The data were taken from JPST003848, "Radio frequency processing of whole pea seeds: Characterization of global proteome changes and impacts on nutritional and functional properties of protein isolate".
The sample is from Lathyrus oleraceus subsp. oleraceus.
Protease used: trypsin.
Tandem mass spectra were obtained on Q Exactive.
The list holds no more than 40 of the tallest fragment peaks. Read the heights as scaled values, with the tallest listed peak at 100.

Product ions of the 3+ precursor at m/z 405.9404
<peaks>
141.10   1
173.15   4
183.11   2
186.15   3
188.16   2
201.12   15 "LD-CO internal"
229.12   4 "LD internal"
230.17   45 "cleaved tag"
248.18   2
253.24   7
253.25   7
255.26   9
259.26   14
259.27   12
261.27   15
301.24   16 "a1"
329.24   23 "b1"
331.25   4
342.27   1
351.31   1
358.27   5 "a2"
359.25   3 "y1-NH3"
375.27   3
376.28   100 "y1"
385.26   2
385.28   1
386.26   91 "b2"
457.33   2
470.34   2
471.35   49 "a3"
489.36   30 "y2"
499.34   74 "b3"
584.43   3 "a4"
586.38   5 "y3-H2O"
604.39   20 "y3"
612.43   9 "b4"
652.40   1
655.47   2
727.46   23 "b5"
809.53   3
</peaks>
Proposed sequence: (tmt)-VGLLDIK(tmt)
Confidence in the match: confident
Molecular formula: C51[13C]8H104N10[15N]2O14; Theoretical neutral mass: 1214.8004 Da; Intensity explained: 84%; Cleavages seen: 6 of 6; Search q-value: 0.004; Protein match: Late embryogenesis abundant protein ECP63-like domain-containing protein (KIW84_062107, A0A9D5A5D8); Protein positions: 365-371; Measured neutral mass: 1214.799 Da